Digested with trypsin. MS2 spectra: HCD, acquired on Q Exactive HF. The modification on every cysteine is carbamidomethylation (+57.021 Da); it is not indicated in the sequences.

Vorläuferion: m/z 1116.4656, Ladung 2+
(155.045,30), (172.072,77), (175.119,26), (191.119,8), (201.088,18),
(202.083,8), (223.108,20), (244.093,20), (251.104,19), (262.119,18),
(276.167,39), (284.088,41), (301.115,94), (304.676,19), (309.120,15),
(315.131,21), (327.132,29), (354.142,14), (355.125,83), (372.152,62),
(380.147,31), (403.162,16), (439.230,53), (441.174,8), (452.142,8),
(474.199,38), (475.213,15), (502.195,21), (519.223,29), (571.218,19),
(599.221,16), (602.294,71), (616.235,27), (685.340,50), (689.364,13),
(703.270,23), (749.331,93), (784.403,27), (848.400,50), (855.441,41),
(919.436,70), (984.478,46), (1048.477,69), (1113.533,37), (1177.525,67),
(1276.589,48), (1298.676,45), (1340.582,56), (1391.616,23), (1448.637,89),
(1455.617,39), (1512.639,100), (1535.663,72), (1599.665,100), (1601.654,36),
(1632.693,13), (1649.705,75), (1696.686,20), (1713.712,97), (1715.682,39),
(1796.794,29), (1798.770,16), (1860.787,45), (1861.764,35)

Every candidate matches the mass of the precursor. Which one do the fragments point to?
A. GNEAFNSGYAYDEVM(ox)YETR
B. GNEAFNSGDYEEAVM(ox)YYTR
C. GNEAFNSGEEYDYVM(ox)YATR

B, peptide GNEAFNSGDYEEAVM(ox)YYTR. Counting the matched b and y ions gives 11 for A, 19 for B and 12 for C.

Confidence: 0.99
Peak identities: {"b2-NH3": 155.045, "b2": 172.072, "y1": 175.119, "internal-EA": 201.088, "internal-NS": 202.083, "internal-NE": 244.093, "internal-FN": 262.119, "y2": 276.167, "b3-NH3": 284.088, "b3": 301.115, "internal-NEA": 315.131, "internal-YY": 327.132, "b4-H2O": 354.142, "b4-NH3": 355.125, "b4": 372.152, "y3": 439.230, "b5-NH3": 502.195, "b5": 519.223, "y4": 602.294, "b6-NH3": 616.235, "b7-NH3": 703.270, "y5": 749.331, "y6-CH4SO": 784.403, "y6": 848.400, "y7-CH4SO": 855.441, "y7": 919.436, "y8-CH4SO": 984.478, "y8": 1048.477, "y9": 1177.525, "y10-CH4SO": 1276.589, "y10": 1340.582, "y11-CH4SO": 1391.616, "y12-CH4SO": 1448.637, "y11": 1455.617, "y12": 1512.639, "y13-CH4SO": 1535.663, "y13": 1599.665, "y14-CH4SO": 1649.705, "y14-NH3": 1696.686, "y14": 1713.712, "y15": 1860.787}